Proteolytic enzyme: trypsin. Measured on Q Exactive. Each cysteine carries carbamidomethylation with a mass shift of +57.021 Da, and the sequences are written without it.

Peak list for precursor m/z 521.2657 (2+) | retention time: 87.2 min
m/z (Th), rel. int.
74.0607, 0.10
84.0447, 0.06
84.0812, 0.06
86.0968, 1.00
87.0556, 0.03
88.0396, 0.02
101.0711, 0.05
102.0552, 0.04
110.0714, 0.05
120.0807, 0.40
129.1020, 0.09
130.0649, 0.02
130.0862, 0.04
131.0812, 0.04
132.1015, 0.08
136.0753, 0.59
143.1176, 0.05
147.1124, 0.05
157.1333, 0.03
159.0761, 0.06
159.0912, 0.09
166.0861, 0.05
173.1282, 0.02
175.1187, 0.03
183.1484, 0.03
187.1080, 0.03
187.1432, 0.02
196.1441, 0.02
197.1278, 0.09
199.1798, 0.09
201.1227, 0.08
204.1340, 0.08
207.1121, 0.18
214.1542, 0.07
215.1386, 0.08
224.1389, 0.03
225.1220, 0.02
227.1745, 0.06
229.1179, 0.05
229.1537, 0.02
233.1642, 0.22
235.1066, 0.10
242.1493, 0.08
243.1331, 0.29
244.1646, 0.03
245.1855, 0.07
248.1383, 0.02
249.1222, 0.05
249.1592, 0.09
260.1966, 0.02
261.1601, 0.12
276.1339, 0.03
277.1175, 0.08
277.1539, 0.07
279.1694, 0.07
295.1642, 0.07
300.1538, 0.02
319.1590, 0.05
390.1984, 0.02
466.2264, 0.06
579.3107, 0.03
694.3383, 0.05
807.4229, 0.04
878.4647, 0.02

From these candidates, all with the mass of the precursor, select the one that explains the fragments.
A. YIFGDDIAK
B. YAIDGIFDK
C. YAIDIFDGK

The answer is YAIDIFDGK, option C. b and y ion matches: 3 for A, 6 for B and 9 for C.

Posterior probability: 99%
Ion assignments:
147.11: y1
204.13: y2
319.16: y3
466.23: y4
579.31: y5
694.34: y6
807.42: y7
878.46: y8
235.11: b2
129.10: y1-H2O
130.09: y1-NH3
187.11: y2-NH3
207.11: a2
201.12: int. ID-CO
229.12: int. ID
233.16: int. IF-CO
261.16: int. IF
300.15: int. AID
84.08: imm(K-NH3)
86.10: imm(L/I)
88.04: imm(D)
120.08: imm(F)
136.08: imm(Y)